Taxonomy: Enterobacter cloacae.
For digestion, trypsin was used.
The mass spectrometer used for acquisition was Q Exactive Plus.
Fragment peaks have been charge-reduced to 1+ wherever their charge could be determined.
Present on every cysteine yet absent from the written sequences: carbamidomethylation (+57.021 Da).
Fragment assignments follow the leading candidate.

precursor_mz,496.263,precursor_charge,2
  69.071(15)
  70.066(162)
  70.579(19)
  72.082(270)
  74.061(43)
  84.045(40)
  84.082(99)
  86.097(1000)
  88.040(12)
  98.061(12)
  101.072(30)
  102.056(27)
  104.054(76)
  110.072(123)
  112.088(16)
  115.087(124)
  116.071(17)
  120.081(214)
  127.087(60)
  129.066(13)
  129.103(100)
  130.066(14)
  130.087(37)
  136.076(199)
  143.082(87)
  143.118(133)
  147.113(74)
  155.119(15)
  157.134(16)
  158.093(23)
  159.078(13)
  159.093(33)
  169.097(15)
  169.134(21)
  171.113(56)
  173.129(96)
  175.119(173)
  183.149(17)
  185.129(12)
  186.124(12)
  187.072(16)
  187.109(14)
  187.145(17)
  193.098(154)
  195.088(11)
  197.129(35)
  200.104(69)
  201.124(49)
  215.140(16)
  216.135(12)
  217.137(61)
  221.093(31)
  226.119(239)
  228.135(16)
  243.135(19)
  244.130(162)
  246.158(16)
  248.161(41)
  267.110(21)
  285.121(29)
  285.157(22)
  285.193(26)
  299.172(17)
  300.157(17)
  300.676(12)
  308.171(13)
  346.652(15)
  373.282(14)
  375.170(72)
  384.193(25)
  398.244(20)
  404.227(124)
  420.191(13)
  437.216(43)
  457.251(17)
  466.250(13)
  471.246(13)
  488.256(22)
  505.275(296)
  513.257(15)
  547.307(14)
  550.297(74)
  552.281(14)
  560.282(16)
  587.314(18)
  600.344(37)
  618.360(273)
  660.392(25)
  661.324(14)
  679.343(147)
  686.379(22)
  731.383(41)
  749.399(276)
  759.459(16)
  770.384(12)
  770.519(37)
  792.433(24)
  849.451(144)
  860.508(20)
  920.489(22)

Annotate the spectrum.
175.119: y1
246.158: y2
404.227: y4
505.275: y5
618.360: y6
749.399: y7
243.135: b2
158.093: y1-NH3
600.344: y6-H2O
300.676: y6-H2O^2
731.383: y7-H2O
102.056: a1
215.140: a2
74.061: imm T
86.097: imm L/I
104.054: imm M
112.088: imm R-NH3

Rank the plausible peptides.
[+42.0106]-SIMLTGTAR
P(correct): 0.99

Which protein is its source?
N-acetylmuramic acid 6-phosphate etherase (HWQ14_13295, A0A7H8UGI7), residues 2 to 10 (not unique: other genes encoding it, 1).

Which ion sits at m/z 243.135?
The identity of the m/z 243.135 peak is b2: the first 2 residues (SI), charge 1+.

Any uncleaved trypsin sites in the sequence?
There are none.

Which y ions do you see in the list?
y1, y2, y4, y5, y6 and y7.